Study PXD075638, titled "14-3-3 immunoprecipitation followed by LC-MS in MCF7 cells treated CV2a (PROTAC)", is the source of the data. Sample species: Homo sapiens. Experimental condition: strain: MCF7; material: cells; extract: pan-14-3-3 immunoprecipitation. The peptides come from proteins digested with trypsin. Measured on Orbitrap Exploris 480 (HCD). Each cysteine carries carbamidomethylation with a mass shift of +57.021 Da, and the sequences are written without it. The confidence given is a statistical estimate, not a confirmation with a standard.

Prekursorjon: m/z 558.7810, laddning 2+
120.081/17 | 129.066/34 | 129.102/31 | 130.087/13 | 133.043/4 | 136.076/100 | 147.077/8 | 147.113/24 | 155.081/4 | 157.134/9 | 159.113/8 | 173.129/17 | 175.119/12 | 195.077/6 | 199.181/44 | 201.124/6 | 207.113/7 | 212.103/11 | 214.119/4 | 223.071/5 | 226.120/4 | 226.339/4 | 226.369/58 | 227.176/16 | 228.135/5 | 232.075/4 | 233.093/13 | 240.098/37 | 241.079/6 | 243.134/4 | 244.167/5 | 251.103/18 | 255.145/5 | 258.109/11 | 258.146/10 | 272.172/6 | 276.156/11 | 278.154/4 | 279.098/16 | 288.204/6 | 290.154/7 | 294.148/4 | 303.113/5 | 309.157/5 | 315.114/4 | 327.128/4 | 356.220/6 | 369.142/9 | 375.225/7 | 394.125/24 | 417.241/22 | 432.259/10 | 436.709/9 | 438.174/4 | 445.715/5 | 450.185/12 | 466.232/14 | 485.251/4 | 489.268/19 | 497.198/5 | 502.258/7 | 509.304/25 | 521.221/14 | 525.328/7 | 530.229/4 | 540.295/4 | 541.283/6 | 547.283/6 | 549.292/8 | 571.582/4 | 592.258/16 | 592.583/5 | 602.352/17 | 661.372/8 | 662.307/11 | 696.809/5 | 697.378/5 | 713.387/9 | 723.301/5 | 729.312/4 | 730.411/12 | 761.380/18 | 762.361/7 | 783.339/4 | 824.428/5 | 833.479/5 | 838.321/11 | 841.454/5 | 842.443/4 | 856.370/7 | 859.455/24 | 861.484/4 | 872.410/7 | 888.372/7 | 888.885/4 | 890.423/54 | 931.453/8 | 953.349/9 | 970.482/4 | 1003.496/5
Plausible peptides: {"EQEQLNVEK": 0.99}
Modifications: none
Monoisotopic mass: 1115.5459 Da
Share of listed intensity explained: 21%
Cleavages seen: 7 of 8
From protein: Thyroid receptor-interacting protein 11 (TRIP11, Q15643)
Protein positions: 335-343
Species: Homo sapiens
Order taken from the database: E1-Q2
Annotated peaks: b2-H2O = 240.10 | y1-H2O = 129.10 | y1 = 147.11 | y7 = 859.46 | y4 = 489.27 | y5 = 602.35 | y1-NH3 = 130.09 | y6 = 730.41 | b2 = 258.11 | y2 = 276.16 | y2-H2O = 258.15 | b3-H2O = 369.14 | y6-NH3 = 713.39 | y3 = 375.23 | b4-H2O = 497.20 | y8-H2O 2+ = 485.25 | y8-NH3 = 970.48